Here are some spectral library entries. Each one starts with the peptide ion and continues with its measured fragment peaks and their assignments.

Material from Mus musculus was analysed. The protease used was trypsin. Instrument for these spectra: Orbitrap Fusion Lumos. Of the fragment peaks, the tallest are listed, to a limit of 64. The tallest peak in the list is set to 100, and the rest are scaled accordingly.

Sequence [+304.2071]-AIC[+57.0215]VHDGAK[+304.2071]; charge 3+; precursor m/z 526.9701
102.055	8	?
110.072	100	H immonium
112.149	6	?
120.081	32	?
121.122	11	?
147.113	13	?
167.094	7	?
175.121	11	?
230.172	28	?
231.113	26	?
249.125	15	?
253.095	11	?
259.110	12	?
262.141	9	?
263.140	7	?
273.121	9	?
305.216	13	intact tag
311.420	5	?
373.176	9	?
376.252	28	b1
429.759	7	?
451.321	21	y1
489.339	25	b2
558.363	8	?
579.379	18	y3
582.403	9	?
649.375	27	b3
650.369	16	?
694.408	14	y4
748.437	16	b4
749.449	8	?
777.383	10	?
826.554	8	?
831.460	9	y5
892.529	13	?
896.549	12	?
897.540	40	?
898.547	47	?
1404.905	6	?
ID confidence: 99%

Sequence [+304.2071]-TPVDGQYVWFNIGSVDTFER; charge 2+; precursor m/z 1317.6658
120.082	7	F immonium
138.526	5	?
159.093	6	W immonium
169.135	16	?
173.150	7	?
175.120	40	y1
186.088	8	int. GQ
230.171	22	?
248.196	10	?
262.154	7	?
269.125	7	?
277.118	6	int. FE
287.137	6	y2-17
304.163	9	y2
305.174	6	?
305.214	29	intact tag
306.157	5	?
346.387	5	?
362.190	5	?
362.232	26	?
370.119	6	?
378.270	31	a1
406.264	100	b1
434.203	6	y3-17
451.323	17	?
459.304	7	?
463.302	9	?
491.297	21	?
497.236	7	int. PVDGQ
508.257	8	?
552.280	73	y4
562.334	15	?
602.387	8	b3
660.306	14	int. PVDGQY
661.290	9	?
667.304	7	y5
709.408	13	?
717.413	33	b4
760.378	8	?
902.491	13	b6
903.482	7	?
910.427	15	y8
927.453	8	?
1057.621	7	?
1065.548	13	b7
1120.533	7	y10-17
1121.542	7	y10-17 13C
1137.564	11	y10
1164.627	8	b8
1165.623	11	b8 13C
1205.568	13	?
1285.628	13	?
1470.728	10	?
1471.713	15	?
1472.724	15	?
1919.940	7	?
ID confidence: 99%

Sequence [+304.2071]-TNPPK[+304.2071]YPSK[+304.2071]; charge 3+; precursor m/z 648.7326
155.083	7	?
173.150	7	?
175.119	12	?
230.172	60	?
233.180	17	?
305.215	40	intact tag
323.225	6	?
376.251	7	?
378.268	6	a1
388.295	12	?
406.264	22	b1
451.322	25	y1
492.315	16	a2
502.299	10	b2-18
520.306	61	b2
521.319	9	?
538.354	13	y2
573.863	13	b5^2
617.369	11	?
618.360	7	?
627.418	15	int. PPK[+304.2071]
634.385	10	?
635.406	100	y3
635.885	12	?
636.400	16	?
655.392	15	b6^2
655.904	6	y6-17^2
664.415	9	y6^2
693.430	7	int. PK[+304.2071]Y
712.437	9	?
712.945	41	y7^2
731.447	10	?
762.480	13	?
769.966	6	y8^2
790.482	18	int. PPK[+304.2071]Y
798.467	31	y4
877.522	8	?
886.534	7	?
892.027	6	?
894.536	13	?
895.047	19	?
895.530	23	?
991.612	14	?
1114.650	11	?
1126.670	8	?
1134.714	12	?
1139.623	12	?
1140.647	20	?
1141.678	21	?
1153.674	8	?
1154.666	15	?
1166.694	7	?
1172.713	12	?
1173.690	8	?
1195.720	8	?
1263.752	10	?
1268.762	16	?
1269.763	34	?
1327.812	8	?
1621.935	7	?
1631.947	8	?
1633.950	16	?
1634.975	8	?
1635.950	7	?
ID confidence: 99%

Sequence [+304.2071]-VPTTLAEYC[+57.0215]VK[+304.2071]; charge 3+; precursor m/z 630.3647
102.055	7	E immonium
104.054	7	?
110.072	24	?
120.081	36	?
136.076	83	Y immonium
159.092	11	?
173.150	6	?
175.120	8	?
181.098	10	?
185.129	9	int. LA
187.088	6	?
201.089	15	int. AE
202.084	8	?
212.104	6	?
219.152	6	?
230.172	24	?
232.113	10	?
258.163	7	?
286.155	11	?
305.215	26	intact tag
323.226	6	?
334.212	14	?
343.215	9	?
376.293	11	a1
388.290	8	?
390.305	6	?
399.760	13	?
404.285	72	b1
406.263	6	?
408.763	6	?
418.300	13	?
434.262	13	?
435.256	6	?
436.260	8	?
451.321	100	y1
462.320	6	?
501.338	8	b2
522.360	19	?
550.391	46	y2
565.408	9	?
584.379	11	b3-18
602.386	13	b3
635.451	9	?
647.407	15	?
649.404	10	?
662.381	11	?
664.396	5	?
673.253	6	?
680.399	5	?
685.427	40	b4-18
695.413	7	?
696.409	10	?
703.435	54	b4
710.422	27	y3
744.289	6	?
775.451	6	?
811.482	7	?
816.526	10	b5
873.498	10	?
887.554	7	b6
1098.685	7	?
1103.700	9	?
1104.692	17	?
1609.335	5	?
ID confidence: 99%

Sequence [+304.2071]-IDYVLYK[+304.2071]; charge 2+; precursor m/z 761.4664
102.056	11	?
110.072	60	?
111.124	10	?
114.937	10	?
120.081	54	?
136.077	100	Y immonium
138.113	11	?
175.120	20	?
230.171	73	?
233.185	11	?
243.135	15	?
244.465	11	?
305.216	87	intact tag
323.228	19	?
335.699	13	?
378.166	14	int. DYV
383.234	12	?
388.292	37	?
390.307	24	a1
418.299	55	b1
420.245	10	?
434.261	26	?
451.325	79	y1
456.766	16	?
533.329	92	b2
557.303	20	?
614.383	58	y2
633.395	16	?
648.383	14	?
668.390	20	a3
696.393	82	b3
723.358	27	?
727.473	37	y3
767.468	25	a4
792.446	15	?
795.468	81	b4
826.537	15	y4
908.549	45	b5
965.457	15	?
1366.773	25	?
ID confidence: 99%